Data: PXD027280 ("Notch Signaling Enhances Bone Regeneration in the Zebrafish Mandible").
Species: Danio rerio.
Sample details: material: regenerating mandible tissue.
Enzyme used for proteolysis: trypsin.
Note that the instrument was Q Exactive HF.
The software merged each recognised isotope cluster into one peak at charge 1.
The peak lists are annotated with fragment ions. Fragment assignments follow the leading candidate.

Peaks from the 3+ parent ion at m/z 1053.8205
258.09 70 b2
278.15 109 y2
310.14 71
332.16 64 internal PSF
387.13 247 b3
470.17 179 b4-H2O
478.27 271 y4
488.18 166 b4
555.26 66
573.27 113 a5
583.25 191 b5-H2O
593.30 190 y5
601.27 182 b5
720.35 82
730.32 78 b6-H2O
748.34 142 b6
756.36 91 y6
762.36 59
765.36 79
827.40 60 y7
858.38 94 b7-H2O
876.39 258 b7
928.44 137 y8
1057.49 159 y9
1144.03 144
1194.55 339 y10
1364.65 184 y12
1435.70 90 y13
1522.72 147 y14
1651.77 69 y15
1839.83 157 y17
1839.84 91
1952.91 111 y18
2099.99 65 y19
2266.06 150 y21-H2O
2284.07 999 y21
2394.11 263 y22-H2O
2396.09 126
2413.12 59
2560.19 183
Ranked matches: {"C[Carbamidomethyl]PETLFQPSFIGMESAGIHETAYN[Deamidated]SIMK": "99%"}
Modified residues: carbamidomethylation on C1 and deamidation on N24
Elemental formula: C139H211N33O45S3
Monoisotopic mass: 3158.4399 Da
Mass error: -0.1 ppm
Explained intensity: 85%
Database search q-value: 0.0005
Observed mass: 3158.440 Da